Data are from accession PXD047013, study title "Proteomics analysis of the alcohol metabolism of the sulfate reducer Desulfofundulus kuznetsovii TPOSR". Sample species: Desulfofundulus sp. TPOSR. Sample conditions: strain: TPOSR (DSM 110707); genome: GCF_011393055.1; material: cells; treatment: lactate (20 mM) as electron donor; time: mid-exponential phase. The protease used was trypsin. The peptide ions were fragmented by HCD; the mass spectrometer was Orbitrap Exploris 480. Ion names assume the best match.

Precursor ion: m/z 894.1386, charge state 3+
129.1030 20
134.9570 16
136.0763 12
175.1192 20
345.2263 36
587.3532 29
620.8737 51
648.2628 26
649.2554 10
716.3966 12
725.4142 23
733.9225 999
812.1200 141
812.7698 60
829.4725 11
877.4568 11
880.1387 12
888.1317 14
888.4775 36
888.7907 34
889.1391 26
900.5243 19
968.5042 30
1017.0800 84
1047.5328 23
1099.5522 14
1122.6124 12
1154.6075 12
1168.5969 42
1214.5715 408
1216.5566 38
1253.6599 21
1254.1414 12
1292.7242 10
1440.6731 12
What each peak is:
175.12  y1+
345.23  y3+
587.35  y5+
716.40  y6+
829.47  y7+
900.52  y8+
620.87  y11++
733.92  y13++
1017.08  y19++
812.12  y22+++
648.26  b5+
1099.55  b10+
1214.57  b11+
1440.67  b13+
1047.53  b19++
1168.60  b21++
1253.66  b23++
725.41  y13-NH3++
888.13  parent-H2O+++
Top candidate: MDMNRPLAAVDPEIARAIELELGR
Certainty: 90%
Modifications: none
Molecular formula: C114H194N34O36S2
Monoisotopic mass: 2679.3836 Da
Explained intensity: 85%
Bond coverage: 11 of 23
Source protein: Serine hydroxymethyltransferase (glyA, A0A1M6HMU9)
Observed mass: 2679.394 Da